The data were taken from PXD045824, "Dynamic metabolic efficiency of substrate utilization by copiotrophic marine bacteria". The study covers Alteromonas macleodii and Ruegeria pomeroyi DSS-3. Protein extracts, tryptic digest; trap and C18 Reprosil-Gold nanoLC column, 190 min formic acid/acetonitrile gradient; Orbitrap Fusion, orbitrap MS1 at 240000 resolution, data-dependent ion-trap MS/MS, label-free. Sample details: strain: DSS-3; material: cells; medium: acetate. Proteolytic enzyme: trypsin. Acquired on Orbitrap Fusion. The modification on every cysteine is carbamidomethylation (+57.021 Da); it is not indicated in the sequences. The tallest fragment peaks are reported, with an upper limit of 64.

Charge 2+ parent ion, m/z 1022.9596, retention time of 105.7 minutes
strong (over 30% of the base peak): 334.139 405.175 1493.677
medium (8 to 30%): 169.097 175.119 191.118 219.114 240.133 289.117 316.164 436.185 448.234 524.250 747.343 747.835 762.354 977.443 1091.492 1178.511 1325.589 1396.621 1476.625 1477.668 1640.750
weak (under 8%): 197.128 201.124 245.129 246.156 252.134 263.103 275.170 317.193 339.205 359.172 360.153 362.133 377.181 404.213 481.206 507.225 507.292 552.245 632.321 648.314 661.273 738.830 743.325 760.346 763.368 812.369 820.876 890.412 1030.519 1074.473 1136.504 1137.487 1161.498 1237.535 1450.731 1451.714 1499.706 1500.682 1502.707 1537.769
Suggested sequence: ADFAFPAFSNSQNAEMAAR (confident)
Modifications: none
Theoretical neutral mass: 2043.9109 Da
Precursor error: -3.0 ppm
Explained intensity: 75%
Cleavages seen: 15 of 18
Protein match: Alpha-1,2-fucosyltransferase, putative (SPO3391, Q5LN21)
Protein positions: 123-141
Protein's organism: Ruegeria pomeroyi
Measured neutral mass: 2043.905 Da
Peak assignments:
m/z 1493.677: y14
m/z 334.139: b3
m/z 405.175: b4
m/z 1178.511: y11
m/z 169.097: internal PA
m/z 1325.589: y12
m/z 175.119: y1
m/z 977.443: y9
m/z 1396.621: y13
m/z 747.343: y14^2
m/z 219.114: internal FA
m/z 1091.492: y10
m/z 316.164: internal AFP
m/z 524.250: a5
m/z 762.354: y7
m/z 436.185: internal FSNS
m/z 1640.750: y15
m/z 191.118: internal FA-CO
m/z 448.234: y4
m/z 377.181: a4
m/z 246.156: y2
m/z 648.314: y6
m/z 890.412: y8
m/z 552.245: b5
m/z 820.876: y15^2
m/z 317.193: y3
m/z 738.830: y14-NH3^2
m/z 263.103: internal DF
m/z 245.129: internal FP
m/z 1161.498: y11-NH3
m/z 481.206: internal DFAF
m/z 812.369: y15-NH3^2
m/z 1137.487: b11-H2O
Probably co-isolated: VTCNWVPAPAAVNSDTFTCDTQDIEGAK, 3+, precursor 1023.13. Ions: b2 201.124, y3 275.170, y4 404.213, y6 632.321, b5 661.273, b6 760.346, y11 1237.535